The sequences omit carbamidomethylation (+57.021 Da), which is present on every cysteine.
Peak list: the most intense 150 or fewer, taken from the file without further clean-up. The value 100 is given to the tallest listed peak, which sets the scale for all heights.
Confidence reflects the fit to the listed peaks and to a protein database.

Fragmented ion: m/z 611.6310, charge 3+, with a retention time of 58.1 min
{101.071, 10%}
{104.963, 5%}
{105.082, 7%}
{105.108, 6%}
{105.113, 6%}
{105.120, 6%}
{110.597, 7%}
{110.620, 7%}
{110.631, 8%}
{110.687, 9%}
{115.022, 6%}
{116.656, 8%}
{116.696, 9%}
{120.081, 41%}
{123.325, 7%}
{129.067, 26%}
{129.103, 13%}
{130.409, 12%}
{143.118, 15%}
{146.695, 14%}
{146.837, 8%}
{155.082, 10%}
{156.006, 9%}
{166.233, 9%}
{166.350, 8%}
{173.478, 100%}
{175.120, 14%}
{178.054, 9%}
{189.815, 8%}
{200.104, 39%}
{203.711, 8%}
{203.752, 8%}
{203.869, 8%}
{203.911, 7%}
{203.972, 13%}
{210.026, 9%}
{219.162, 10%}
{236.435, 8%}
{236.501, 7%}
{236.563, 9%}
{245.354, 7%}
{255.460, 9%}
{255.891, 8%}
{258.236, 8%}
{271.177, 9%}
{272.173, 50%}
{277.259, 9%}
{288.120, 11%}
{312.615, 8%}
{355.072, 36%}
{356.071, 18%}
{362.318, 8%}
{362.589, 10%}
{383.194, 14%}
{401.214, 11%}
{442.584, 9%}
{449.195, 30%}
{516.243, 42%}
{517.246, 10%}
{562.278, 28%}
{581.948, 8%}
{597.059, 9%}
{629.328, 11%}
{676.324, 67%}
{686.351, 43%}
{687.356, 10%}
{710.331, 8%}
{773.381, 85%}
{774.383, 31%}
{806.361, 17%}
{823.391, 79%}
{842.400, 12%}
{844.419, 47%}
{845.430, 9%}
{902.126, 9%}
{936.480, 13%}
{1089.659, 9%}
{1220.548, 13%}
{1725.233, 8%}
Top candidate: GAAVDAKDNFASGIDEPR [0.99]
Molecular formula: C77H121N23O29
Precursor mass error: +0.6 ppm
Share of listed intensity explained: 37%
Order not fixed by the main ion series: G1-A2, V4-K7, D8-N9
Fragment annotation:
175.120  y1
272.173  y2
401.214  y3
516.243  y4
629.328  y5
686.351  y6
773.381  y7
844.419  y8
1220.548  y11
129.067  b2
200.104  b3
842.400  b9
101.071  a2
120.081  immonium F
517.246  y4 isotope
687.356  y6 isotope
774.383  y7 isotope

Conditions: The sample originates from Nitratidesulfovibrio vulgaris str. Hildenborough. The sample: strain: Hildenborough DSM 644; material: whole cell pellet; treatment: no sulfamethoxazole; dose: 0 µM; medium: hydrogen, acetate, sulfate; time: day 31, late stationary phase; extract: tryptic digest of crude extract. Protease: trypsin. These are HCD spectra acquired on Orbitrap Fusion.